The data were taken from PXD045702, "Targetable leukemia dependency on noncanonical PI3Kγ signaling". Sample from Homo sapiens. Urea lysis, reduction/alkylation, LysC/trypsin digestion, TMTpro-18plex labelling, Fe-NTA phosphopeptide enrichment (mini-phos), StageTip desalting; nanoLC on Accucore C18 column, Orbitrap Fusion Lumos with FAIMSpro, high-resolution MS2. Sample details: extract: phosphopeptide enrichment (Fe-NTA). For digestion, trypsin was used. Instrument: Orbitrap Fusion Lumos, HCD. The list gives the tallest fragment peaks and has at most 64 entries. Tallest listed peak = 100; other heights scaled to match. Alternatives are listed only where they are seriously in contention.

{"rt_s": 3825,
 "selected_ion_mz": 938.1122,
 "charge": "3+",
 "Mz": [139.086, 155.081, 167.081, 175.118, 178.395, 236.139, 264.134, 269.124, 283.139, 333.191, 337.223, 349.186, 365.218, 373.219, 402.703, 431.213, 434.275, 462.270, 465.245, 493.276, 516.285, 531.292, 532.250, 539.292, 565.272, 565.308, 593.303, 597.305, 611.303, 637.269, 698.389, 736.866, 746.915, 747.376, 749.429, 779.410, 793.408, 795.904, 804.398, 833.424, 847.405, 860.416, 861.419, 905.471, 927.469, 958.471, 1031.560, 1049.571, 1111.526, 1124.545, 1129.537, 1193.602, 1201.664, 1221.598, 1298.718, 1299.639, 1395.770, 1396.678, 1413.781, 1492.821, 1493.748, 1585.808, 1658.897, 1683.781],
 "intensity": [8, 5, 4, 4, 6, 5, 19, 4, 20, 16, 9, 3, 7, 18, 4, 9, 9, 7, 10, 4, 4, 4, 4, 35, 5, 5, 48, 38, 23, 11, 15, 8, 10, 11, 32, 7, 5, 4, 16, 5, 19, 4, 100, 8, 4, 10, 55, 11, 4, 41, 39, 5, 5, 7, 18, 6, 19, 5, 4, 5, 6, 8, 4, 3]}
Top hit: (tmtpro)-C(cam)QPGGGPPS(ph)PPPGIPGQPLPS(ph)PTR
Est. probability: 99%
Chemical formula: C111[13C]7H189N31[15N]2O40P2S; Theoretical neutral mass: 2811.3141 Da; Intensity explained: 74%; Cleavages seen: 14 of 23; Taxon: Homo sapiens; Measured neutral mass: 2811.315 Da; Order not shown by the fragments: P3-G4, P8-S9, G13-I14, P15-Q17, P18-L19, P20-S21, P22-T23
Peak assignments:
175.118: y1
373.219: y3
637.269: y5
847.405: y7
1129.537: y10
565.272: y10(2+)
1299.639: y12
1493.748: y14
795.904: y15(2+)
465.245: b1
593.303: b2
747.376: b4
804.398: b5
861.419: b6
958.471: b7
1683.781: b14
539.292: y5-H3PO4
749.429: y7-H3PO4
1031.560: y10-H3PO4
1111.526: y10-H2O
516.285: y10-H3PO4(2+)
1201.664: y12-H3PO4
1298.718: y13-H3PO4
1395.770: y14-H3PO4
698.389: y14-H3PO4(2+)
1492.821: y15-H3PO4
746.915: y15-H3PO4(2+)
927.469: y18-H3PO4(2+)
1124.545: b9-H3PO4
1221.598: b10-H3PO4
1585.808: b14-H3PO4
565.308: a2
833.424: a6
155.081: PG internal
269.124: PGGG internal
283.139: QPG internal
349.186: PPPG internal
365.218: PPGI internal
462.270: PPPGI internal
493.276: PGQPL internal